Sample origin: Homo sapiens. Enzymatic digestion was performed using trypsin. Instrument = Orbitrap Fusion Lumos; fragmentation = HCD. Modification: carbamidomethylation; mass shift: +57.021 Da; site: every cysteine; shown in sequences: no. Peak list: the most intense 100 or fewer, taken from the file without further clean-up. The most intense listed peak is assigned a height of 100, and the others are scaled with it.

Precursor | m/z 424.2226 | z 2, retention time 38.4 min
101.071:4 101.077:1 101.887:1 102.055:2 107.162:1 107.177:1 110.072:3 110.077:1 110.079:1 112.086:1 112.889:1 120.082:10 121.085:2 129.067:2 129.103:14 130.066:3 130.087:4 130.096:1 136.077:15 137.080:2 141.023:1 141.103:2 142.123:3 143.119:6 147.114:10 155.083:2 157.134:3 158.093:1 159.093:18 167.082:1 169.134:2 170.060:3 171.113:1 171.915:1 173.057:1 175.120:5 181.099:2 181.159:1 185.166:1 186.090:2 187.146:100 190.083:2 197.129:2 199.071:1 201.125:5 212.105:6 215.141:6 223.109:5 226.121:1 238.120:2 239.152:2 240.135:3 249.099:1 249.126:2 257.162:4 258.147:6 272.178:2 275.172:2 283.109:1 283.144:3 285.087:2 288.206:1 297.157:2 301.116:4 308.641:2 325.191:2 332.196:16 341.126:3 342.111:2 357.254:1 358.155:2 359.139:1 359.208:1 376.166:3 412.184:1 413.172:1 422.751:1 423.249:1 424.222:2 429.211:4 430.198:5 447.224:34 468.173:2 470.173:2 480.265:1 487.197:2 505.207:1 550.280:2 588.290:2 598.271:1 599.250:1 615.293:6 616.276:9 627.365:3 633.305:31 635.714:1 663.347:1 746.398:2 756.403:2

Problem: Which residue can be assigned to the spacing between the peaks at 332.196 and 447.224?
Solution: The residue matching the gap of 115.028 is asparagine (N) with deamidation, residue mass 115.027.

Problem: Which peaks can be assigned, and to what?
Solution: 101.071 = immonium Q, 129.103 = y1-H2O, 130.087 = y1-NH3, 147.114 = y1, 158.093 = internal GQ-CO, 159.093 = immonium W, 173.057 = internal N[Deamidated]G, 186.090 = internal GQ, 187.146 = a2, 197.129 = b2-H2O, 215.141 = b2, 257.162 = y2-H2O, 258.147 = y2-NH3, 275.172 = y2, 301.116 = internal N[Deamidated]GQ, 308.641 = y5-NH3(2+), 332.196 = y3, 359.139 = internal WN[Deamidated]G, 424.222 = parent(2+), 429.211 = y4-H2O, 430.198 = y4-NH3, 447.224 = y4, 487.197 = internal WN[Deamidated]GQ, 616.276 = y5-NH3, 633.305 = y5

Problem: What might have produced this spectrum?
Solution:
  TLWN[Deamidated]GQK [confident, 99%]

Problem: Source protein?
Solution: Adenylyl cyclase-associated protein 1 (CAP1, Q01518), residues 459 to 465.

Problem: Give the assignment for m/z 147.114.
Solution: The signal at m/z 147.114 corresponds to y1, namely the last residue (K), charge 1+.

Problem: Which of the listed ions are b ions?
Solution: b2.

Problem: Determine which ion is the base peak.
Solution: The peak at m/z 187.146 is a2: the first 2 residues (TL), charge 1+, minus CO.